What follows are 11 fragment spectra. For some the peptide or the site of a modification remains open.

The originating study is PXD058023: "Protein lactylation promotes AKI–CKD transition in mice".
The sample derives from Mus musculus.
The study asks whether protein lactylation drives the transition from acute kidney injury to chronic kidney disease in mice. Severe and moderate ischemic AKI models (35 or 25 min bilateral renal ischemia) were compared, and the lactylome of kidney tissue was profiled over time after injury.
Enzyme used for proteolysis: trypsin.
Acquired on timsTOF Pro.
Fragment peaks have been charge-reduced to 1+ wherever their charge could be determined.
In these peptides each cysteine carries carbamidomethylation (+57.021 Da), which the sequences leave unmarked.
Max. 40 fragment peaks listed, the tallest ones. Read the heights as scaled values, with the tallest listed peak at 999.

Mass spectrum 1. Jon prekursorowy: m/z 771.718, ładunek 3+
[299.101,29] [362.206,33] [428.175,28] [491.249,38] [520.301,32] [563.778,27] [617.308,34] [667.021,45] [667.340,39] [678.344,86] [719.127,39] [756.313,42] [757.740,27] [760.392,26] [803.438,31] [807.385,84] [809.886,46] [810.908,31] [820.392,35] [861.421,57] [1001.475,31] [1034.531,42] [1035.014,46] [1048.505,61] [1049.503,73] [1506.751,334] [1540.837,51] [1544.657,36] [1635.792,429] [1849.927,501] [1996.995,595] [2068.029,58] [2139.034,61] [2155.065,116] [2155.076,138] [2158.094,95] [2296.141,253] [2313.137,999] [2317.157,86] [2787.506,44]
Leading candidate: GTSAFK[hydroxyisobutyryl]EPVYVTSFCHQLR
Confidence: weak
Measured neutral mass: 2312.132 Da
Annotated peaks: 1048.505 y8, 1506.751 y12, 1635.792 y13, 1849.927 y14, 1996.995 y15, 2068.029 y16, 2155.065 y17, 678.344 b6, 807.385 b7, 2139.034 b18, 809.886 y13-NH3(2+), 2313.137 prec, 362.206 int(FK[hydroxyisobutyryl]), 491.249 int(FK[hydroxyisobutyryl]E), 1049.503 y8 13C

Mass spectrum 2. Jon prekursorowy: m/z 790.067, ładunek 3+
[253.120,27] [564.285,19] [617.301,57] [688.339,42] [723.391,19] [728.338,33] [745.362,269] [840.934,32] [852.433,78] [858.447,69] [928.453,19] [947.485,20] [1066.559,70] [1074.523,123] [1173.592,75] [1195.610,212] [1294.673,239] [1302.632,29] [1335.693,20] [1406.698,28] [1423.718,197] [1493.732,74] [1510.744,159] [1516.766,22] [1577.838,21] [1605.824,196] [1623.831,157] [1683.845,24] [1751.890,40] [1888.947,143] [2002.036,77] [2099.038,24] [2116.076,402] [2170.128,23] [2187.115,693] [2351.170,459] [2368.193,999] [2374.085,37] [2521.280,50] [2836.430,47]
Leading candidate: NRPGNALEK[hydroxyisobutyryl]EVESIGAHLNAY
Confidence: strong
PTMs: hydroxyisobutyrylation on K9
Molecular formula: C102H162N30O35
Intensity explained: 86%
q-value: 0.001
Protein match: Cytochrome b-c1 complex subunit 1, mitochondrial (Uqcrc1, Q9CZ13)
Measured neutral mass: 2367.179 Da
Annotated peaks: 253.120 y2, 617.301 y5, 688.339 y6, 745.362 y7, 858.447 y8, 1074.523 y10, 1173.592 y11, 1302.632 y12, 1516.766 y13, 723.391 b7, 852.433 b8, 1066.559 b9, 1195.610 b10, 1294.673 b11, 1423.718 b12, 1510.744 b13, 1623.831 b14, 840.934 b15(2+), 1751.890 b16, 1888.947 b17, 2002.036 b18, 2116.076 b19, 2187.115 b20, 728.338 y7-NH3, 928.453 y9-NH3, 1406.698 b12-NH3, 1493.732 b13-NH3, 1605.824 b14-H2O, 2099.038 b19-NH3, 2368.193 prec

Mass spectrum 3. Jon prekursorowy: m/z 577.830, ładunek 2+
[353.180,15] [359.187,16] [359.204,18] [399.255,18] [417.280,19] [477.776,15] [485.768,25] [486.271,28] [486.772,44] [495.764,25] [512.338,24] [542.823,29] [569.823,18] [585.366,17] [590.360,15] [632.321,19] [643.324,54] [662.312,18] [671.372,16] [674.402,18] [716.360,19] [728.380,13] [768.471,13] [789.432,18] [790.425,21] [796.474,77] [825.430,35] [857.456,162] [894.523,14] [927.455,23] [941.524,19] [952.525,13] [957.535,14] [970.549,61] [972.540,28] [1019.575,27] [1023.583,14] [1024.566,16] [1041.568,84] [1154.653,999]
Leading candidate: LALK[hydroxyisobutyryl]FHPDK
Confidence: strong
PTMs: hydroxyisobutyrylation on K4
Molecular formula: C55H87N13O14
Intensity explained: 75%
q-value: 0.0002
Measured neutral mass: 1153.645 Da
Annotated peaks: 359.187 y3, 643.324 y5, 857.456 y6, 970.549 y7, 485.768 y7(2+), 1041.568 y8, 512.338 b4, 796.474 b6, 952.525 y7-H2O, 1024.566 y8-NH3, 495.764 b8-H2O(2+), 768.471 a6, 1154.653 prec, 486.271 y7(2+) 13C

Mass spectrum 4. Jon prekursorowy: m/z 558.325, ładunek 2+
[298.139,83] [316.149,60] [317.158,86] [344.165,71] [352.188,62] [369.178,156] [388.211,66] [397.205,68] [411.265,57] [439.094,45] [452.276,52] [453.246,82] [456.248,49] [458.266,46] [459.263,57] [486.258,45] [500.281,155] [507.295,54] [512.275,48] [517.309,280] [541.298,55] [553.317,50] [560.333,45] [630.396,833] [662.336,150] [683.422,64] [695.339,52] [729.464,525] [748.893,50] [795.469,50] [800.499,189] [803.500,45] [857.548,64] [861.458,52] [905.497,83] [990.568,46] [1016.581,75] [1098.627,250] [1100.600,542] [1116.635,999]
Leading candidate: VDTAVIK[hydroxyisobutyryl]QR
Confidence: strong
PTMs: hydroxyisobutyrylation on K7
Molecular formula: C48H86N14O16
Intensity explained: 43%
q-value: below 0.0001
Protein match: Eukaryotic translation initiation factor 4 gamma 3 (Eif4g3, Q80XI3)
Measured neutral mass: 1114.635 Da
Annotated peaks: 517.309 y3, 630.396 y4, 729.464 y5, 800.499 y6, 1016.581 y8, 316.149 b3, 486.258 b5, 500.281 y3-NH3, 298.139 b3-H2O, 369.178 b4-H2O, 795.469 b7-H2O, 458.266 a5

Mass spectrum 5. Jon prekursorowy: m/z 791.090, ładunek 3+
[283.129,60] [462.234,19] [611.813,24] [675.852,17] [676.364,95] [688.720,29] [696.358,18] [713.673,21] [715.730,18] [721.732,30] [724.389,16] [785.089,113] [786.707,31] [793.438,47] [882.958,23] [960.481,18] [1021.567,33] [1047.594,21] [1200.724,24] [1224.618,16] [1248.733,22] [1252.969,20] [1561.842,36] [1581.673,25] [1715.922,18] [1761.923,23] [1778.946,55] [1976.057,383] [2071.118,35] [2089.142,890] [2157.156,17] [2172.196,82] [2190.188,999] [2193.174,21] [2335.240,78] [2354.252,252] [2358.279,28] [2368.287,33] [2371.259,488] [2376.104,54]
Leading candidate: YAQVKPDGTYVKPLSNK[hydroxyisobutyryl]LTY
Confidence: strong
PTMs: hydroxyisobutyrylation on K17
Molecular formula: C110H171N25O33
Intensity explained: 77%
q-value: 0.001
Measured neutral mass: 2370.248 Da
Annotated peaks: 283.129 y2, 724.389 y5, 1021.567 y8, 1248.733 y10, 462.234 b4, 960.481 b9, 611.813 b11(2+), 675.852 b12(2+), 1761.923 b16, 1976.057 b17, 2089.142 b18, 2190.188 b19, 882.958 y15-NH3(2+), 2071.118 b18-H2O, 2172.196 b19-H2O, 785.089 prec-H2O(3+), 2371.259 prec

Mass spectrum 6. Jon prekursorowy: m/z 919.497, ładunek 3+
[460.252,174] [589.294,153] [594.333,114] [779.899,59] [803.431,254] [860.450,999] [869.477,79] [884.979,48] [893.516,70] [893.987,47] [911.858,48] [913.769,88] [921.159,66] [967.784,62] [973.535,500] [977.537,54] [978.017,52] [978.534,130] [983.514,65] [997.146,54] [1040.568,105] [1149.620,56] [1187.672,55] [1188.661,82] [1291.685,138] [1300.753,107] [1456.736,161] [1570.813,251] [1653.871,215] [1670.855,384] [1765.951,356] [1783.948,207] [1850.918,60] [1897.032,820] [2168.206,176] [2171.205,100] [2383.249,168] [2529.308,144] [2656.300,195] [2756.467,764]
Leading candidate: IIFPAAEDKDQDLITIIGK[hydroxyisobutyryl]EDAVR
Confidence: weak
Measured neutral mass: 2755.469 Da
Annotated peaks: 460.252 y4, 589.294 y5, 803.431 y6, 860.450 y7, 973.535 y8, 1187.672 y10, 594.333 y10(2+), 1300.753 y11, 2383.249 y21, 1456.736 b13, 1670.855 b15, 1783.948 b16, 1897.032 b17, 977.537 b18(2+), 2168.206 b19, 1291.685 b23(2+), 1765.951 b16-H2O, 2756.467 prec

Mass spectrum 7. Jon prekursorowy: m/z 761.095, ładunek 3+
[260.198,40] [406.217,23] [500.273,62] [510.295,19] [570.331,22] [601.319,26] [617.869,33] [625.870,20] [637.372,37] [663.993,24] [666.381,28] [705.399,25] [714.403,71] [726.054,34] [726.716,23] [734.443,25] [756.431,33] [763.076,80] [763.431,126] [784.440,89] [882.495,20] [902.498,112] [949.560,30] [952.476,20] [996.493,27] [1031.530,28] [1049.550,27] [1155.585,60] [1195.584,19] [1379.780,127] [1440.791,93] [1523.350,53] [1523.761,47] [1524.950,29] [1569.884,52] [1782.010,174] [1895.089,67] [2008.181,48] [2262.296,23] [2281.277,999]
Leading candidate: GSELLK[hydroxyisobutyryl]KPPTLEPSMDIVLK
Confidence: weak
Measured neutral mass: 2280.263 Da
Annotated peaks: 260.198 y2, 902.498 y8, 1031.530 y9, 784.440 y14(2+), 1782.010 y15, 1895.089 y16, 2008.181 y17, 500.273 b5, 714.403 b6, 625.870 b11(2+), 1379.780 b12, 882.495 y15-H2O(2+), 510.295 b9-NH3(2+), 2281.277 prec

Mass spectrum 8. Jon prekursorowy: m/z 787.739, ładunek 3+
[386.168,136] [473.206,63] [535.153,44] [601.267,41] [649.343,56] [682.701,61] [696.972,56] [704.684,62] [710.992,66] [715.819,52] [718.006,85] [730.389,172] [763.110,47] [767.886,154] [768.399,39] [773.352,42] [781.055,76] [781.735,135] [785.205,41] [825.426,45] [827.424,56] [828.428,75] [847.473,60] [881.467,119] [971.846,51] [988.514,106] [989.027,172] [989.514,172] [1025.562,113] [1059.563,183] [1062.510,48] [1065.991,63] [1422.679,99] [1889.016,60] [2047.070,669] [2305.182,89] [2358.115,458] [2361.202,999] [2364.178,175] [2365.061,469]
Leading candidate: GDAAASQLILYHYPELK[hydroxyisobutyryl]EEK
Confidence: very weak
Alternative assignments: GDAAASQLILYHYPELKEEK[hydroxyisobutyryl] (very weak)
Too few site-determining ions to place the modification firmly.
Measured neutral mass: 2360.195 Da
Annotated peaks under the best match: 767.886 y11(2+), 1889.016 y14, 988.514 y15(2+), 2047.070 y16, 1059.563 y17(2+), 730.389 y18(3+), 386.168 b5, 473.206 b6, 601.267 b7, 827.424 b9, 781.735 prec-H2O(3+), 2361.202 prec

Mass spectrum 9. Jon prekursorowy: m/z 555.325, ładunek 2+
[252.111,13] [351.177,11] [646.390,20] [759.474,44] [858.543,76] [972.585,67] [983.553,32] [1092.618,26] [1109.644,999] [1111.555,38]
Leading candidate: HNVIK[hydroxyisobutyryl]TGVR
Confidence: strong
PTMs: hydroxyisobutyrylation on K5
Molecular formula: C48H84N16O14
Intensity explained: 93%
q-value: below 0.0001
Protein match: 26S proteasome non-ATPase regulatory subunit 3 (Psmd3, P14685)
Measured neutral mass: 1108.635 Da
Annotated peaks: 646.390 y5, 759.474 y6, 858.543 y7, 972.585 y8, 252.111 b2, 351.177 b3, 1109.644 prec

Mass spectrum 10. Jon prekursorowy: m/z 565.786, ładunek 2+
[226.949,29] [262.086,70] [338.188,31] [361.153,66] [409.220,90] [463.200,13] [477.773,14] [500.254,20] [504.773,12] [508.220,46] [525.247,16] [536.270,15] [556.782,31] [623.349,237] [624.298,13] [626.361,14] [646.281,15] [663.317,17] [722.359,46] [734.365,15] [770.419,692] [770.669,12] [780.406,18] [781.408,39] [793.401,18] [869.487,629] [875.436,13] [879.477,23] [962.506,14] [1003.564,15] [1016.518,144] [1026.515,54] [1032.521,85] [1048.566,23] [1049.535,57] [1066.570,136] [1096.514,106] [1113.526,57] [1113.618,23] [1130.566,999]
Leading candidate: NM[Oxidation]VFK[hydroxyisobutyryl]AYR
Confidence: strong
PTMs: oxidation on M2 and hydroxyisobutyrylation on K5
Molecular formula: C51H79N13O14S
Intensity explained: 79%
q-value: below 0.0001
Protein match: NADH dehydrogenase [ubiquinone] 1 beta subcomplex subunit 6 (Ndufb6, Q3UIU2)
Measured neutral mass: 1129.557 Da
Annotated peaks: 338.188 y2, 409.220 y3, 623.349 y4, 770.419 y5, 869.487 y6, 1016.518 y7, 262.086 b2, 361.153 b3, 508.220 b4, 722.359 b5, 793.401 b6, 500.254 y7-NH3(2+), 556.782 prec-H2O(2+), 1130.566 prec

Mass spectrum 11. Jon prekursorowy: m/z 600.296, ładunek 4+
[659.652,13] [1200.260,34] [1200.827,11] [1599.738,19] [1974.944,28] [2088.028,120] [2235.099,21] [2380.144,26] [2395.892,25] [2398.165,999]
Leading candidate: YFLHQSHEEREHAEK[hydroxyisobutyryl]LMK
Confidence: very weak
Measured neutral mass: 2397.155 Da
Annotated peaks: 1974.944 y15, 2088.028 y16, 2235.099 y17, 2398.165 prec